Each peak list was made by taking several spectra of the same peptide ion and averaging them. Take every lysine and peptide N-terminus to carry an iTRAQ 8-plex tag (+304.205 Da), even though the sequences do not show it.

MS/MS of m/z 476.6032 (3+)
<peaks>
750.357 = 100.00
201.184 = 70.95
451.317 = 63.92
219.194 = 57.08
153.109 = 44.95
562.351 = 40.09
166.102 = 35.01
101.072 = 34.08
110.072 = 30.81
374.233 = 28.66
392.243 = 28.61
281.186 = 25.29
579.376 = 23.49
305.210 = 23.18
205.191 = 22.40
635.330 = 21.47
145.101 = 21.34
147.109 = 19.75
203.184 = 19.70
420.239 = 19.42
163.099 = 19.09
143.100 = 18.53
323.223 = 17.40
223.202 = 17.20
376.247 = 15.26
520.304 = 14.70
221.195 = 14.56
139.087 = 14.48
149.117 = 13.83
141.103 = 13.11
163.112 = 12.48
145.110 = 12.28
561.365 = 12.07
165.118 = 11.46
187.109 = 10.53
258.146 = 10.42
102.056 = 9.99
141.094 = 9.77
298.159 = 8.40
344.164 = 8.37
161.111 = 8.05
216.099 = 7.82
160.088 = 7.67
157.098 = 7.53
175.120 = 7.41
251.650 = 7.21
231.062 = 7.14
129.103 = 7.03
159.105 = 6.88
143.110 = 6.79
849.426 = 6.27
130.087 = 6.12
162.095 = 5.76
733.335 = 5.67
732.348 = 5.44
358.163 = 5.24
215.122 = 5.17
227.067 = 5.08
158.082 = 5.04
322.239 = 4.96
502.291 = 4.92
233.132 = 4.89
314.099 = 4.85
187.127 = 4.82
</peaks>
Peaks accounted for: y1+ +K = 451.317 | y2+ +Q = 579.376 | b1+ +S = 392.243 | b2+ +Q = 520.304 | b3+ +D = 635.330 | b4+ +D = 750.357 | b5+ +V = 849.426 | y2-H2O+ = 561.365 | y2-NH3+ = 562.351 | b2-H2O+ = 502.291 | b4-H2O+ = 732.348 | b4-NH3+ = 733.335 | imm(Q) = 101.072 | cleaved tag = 305.210
Proposed peptide: SQDDVQK
Confidence: 0.99
Calculated mass: 1426.7877 Da
Protein: Ribosome-recycling factor (frr, P0A805)
Location: 156-162
Organism: Escherichia coli
Residues whose order the peaks leave open: none

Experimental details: The origin of the sample is Escherichia coli. The peptide ions were fragmented by HCD.